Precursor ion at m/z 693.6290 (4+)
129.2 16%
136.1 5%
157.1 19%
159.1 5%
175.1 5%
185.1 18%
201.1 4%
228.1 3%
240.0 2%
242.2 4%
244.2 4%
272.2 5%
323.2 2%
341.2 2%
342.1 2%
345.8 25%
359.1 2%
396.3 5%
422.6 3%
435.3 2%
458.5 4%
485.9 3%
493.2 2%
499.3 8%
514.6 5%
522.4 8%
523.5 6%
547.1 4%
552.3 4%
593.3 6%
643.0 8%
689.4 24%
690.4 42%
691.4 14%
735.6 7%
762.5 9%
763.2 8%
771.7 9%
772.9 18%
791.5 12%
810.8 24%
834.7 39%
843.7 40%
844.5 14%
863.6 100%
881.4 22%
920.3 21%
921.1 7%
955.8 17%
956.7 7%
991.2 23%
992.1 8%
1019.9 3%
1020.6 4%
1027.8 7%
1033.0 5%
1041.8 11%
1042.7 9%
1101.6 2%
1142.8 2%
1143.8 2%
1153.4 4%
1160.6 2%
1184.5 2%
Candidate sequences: {"ALSPAAPRPSRGPSPGPELAATPASIFR": "90%"}
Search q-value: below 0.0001
Observed mass: 2770.487 Da
Residues the ladder does not order: A1-L2, P4-R11, G12-E18, I26-F27
Peaks accounted for: 157.1 -> a2 or y1-18 | 175.1 -> y1 | 185.1 -> b2 | 244.2 -> a3 | 272.2 -> b3 | 341.2 -> a4 | 345.8 -> y6(2+) | 396.3 -> y7(2+) | 435.3 -> y3 | 522.4 -> y4 | 593.3 -> y5 | 689.4 -> precursor-18(4+) | 690.4 -> y6 | 691.4 -> y6+i | 791.5 -> y7 | 834.7 -> y17(2+) | 863.6 -> b18(2+) | 920.3 -> b19(2+) | 955.8 -> b20(2+) | 991.2 -> b21(2+) | 1041.8 -> b22(2+)

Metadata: The sample was prepared from Mus musculus. Conditions of this sample: strain: TX1072 female embryonic stem cell line or derived clone; material: embryonic stem cell nuclear extract; extract: anti-FLAG immunoprecipitation, on-bead digest. The protease here was trypsin. Spectra were recorded on Orbitrap Fusion using HCD fragmentation. Fragment masses are of low resolution, good to about 0.5 m/z.